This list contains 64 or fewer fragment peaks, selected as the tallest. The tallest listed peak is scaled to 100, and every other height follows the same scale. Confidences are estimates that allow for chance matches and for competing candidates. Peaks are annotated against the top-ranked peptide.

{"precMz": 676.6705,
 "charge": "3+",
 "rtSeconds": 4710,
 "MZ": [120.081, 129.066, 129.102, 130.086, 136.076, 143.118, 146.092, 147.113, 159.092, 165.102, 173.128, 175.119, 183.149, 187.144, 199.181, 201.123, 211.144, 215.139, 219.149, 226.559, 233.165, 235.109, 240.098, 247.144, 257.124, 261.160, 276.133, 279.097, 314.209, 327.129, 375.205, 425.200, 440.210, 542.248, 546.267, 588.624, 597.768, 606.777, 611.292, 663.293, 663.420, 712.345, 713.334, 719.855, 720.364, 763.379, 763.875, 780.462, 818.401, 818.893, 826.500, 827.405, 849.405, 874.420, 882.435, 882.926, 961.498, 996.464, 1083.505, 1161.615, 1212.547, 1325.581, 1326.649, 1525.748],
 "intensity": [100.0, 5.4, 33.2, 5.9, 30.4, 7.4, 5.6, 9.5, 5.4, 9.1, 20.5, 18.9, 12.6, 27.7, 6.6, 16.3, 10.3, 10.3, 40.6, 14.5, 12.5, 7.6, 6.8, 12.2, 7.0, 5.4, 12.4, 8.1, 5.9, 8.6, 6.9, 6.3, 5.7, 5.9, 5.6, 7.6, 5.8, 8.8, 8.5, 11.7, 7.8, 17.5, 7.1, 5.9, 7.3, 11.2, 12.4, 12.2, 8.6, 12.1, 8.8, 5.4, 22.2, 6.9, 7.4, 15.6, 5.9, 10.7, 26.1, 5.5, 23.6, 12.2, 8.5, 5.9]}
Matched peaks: [(175.12, "y1"), (611.29, "y4"), (712.35, "y5"), (849.41, "y6"), (425.20, "y6(2+)"), (996.46, "y7"), (1083.51, "y8"), (1212.55, "y9"), (606.78, "y9(2+)"), (719.86, "y11(2+)"), (1525.75, "y12"), (763.38, "y12(2+)"), (827.41, "y13(2+)"), (247.14, "b2"), (375.21, "b3"), (597.77, "y9-H2O(2+)"), (818.40, "y13-H2O(2+)"), (818.89, "y13-NH3(2+)"), (882.44, "y14-H2O(2+)"), (882.93, "y14-NH3(2+)"), (219.15, "a2"), (173.13, "internal-SL-CO"), (201.12, "internal-SL"), (235.11, "internal-SF"), (257.12, "internal-QQ"), (276.13, "internal-FQ"), (314.21, "internal-SLL"), (120.08, "immonium F"), (136.08, "immonium Y"), (763.88, "y12(2+) M+1")]
Ranking:
1. VFQQSLLESFHTC[+57.0215]YLR (0.99)
Formula: C92H138N24O26S; Theoretical neutral mass: 2026.9935 Da; Error: -1.9 ppm; Share of listed intensity explained: 60%; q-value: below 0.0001; Source protein: Alpha-mannosidase (Ferpe_1013, H9UC79); Protein's organism: Fervidobacterium pennivorans; Measured neutral mass: 2026.990 Da; Residues whose order the peaks leave open: V1-F2, C13-L15

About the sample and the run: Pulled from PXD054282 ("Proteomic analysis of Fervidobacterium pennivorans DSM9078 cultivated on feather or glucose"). Sample: Fervidobacterium pennivorans DSM 9078. Proteins were digested with trypsin. Spectrometer: Orbitrap Exploris 480.